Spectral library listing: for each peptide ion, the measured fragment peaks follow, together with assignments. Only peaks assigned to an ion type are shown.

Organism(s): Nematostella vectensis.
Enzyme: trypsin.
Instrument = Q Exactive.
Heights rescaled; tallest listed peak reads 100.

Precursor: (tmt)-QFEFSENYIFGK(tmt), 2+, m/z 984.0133
<pre>
101.070 | 5% [imm(Q)]
120.079 | 13% [imm(F)]
136.074 | 12% [imm(Y)]
230.167 | 100% [tag ion]
330.230 | 11% [a1]
358.224 | 23% [b1]
376.271 | 30% [y1]
433.292 | 19% [y2]
505.288 | 8% [b2]
580.358 | 19% [y3]
606.339 | 5% [a3]
634.332 | 14% [b3]
693.440 | 8% [y4]
753.408 | 5% [a4]
781.398 | 6% [b4]
997.466 | 5% [b6]
1111.513 | 10% [b7]
1274.568 | 5% [b8]
</pre>
Confidence: 0.99

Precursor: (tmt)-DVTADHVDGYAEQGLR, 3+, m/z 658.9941
<pre>
110.071 | 100% [imm(H)]
111.073 | 3% [imm(H) M+1]
136.075 | 3% [imm(Y)]
158.092 | 3% [y1-NH3]
175.118 | 13% [y1]
230.169 | 18% [tag ion]
345.196 | 6% [b1]
444.264 | 4% [b2]
473.281 | 6% [y4]
545.312 | 5% [b3]
602.323 | 3% [y5]
616.348 | 5% [b4]
673.359 | 8% [y6]
731.375 | 65% [b5]
836.421 | 3% [y7]
840.438 | 15% [a6]
850.422 | 6% [b6-H2O]
868.433 | 29% [b6]
893.444 | 21% [y8]
1008.471 | 31% [y9]
1082.527 | 9% [b8]
1107.538 | 11% [y10]
1139.550 | 4% [b9]
</pre>
Confidence: 0.99